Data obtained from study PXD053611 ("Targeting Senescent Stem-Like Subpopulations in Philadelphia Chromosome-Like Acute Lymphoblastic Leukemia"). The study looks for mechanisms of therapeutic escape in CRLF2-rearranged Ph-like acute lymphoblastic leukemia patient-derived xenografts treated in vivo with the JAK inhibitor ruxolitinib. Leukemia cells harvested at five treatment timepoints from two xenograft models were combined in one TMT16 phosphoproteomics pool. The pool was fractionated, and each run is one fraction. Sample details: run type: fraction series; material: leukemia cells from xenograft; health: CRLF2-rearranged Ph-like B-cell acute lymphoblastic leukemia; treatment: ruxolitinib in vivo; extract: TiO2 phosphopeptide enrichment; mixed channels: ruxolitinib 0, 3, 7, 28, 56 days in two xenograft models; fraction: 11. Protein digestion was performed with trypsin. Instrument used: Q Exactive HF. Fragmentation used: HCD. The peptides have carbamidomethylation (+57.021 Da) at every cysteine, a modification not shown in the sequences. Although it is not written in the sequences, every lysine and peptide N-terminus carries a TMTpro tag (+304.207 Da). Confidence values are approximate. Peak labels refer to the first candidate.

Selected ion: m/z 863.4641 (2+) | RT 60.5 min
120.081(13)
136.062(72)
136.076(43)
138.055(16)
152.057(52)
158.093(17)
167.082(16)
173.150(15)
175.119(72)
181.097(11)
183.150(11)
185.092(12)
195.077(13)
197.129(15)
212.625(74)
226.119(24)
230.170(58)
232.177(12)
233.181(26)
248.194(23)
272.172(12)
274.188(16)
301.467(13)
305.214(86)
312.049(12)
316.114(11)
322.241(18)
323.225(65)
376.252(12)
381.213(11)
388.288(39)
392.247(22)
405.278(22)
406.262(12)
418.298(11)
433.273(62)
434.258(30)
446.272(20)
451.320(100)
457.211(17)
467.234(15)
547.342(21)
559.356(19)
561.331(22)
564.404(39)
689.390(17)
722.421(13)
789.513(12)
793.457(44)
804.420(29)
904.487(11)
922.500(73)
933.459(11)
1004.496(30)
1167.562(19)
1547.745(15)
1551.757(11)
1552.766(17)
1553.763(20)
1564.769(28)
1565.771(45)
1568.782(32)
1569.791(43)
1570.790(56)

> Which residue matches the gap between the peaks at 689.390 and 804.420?
The two peaks differ by 115.030; this matches aspartate (D), residue mass 115.027.

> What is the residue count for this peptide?
Length: 12 residues.

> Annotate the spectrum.
175.119 -> y(1) | 446.272 -> y(4) | 559.356 -> y(5) | 722.421 -> y(6) | 793.457 -> y(7) | 922.500 -> y(8) | 433.273 -> b(1) | 561.331 -> b(2) | 689.390 -> b(3) | 804.420 -> b(4) | 933.459 -> b(5) | 1004.496 -> b(6) | 1167.562 -> b(7) | 158.093 -> y(1)-NH3 | 904.487 -> y(8)-H2O | 405.278 -> a(1) | 316.114 -> internal DEA | 136.076 -> immonium Y | 305.214 -> intact tag

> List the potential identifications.
1) QQQDEAYLASLR [90%]

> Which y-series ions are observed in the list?
y1, y4, y5, y6, y7 and y8.

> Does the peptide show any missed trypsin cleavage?
No.

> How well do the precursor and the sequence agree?
The m/z calculates to 863.4582, so the error is +6.9 ppm.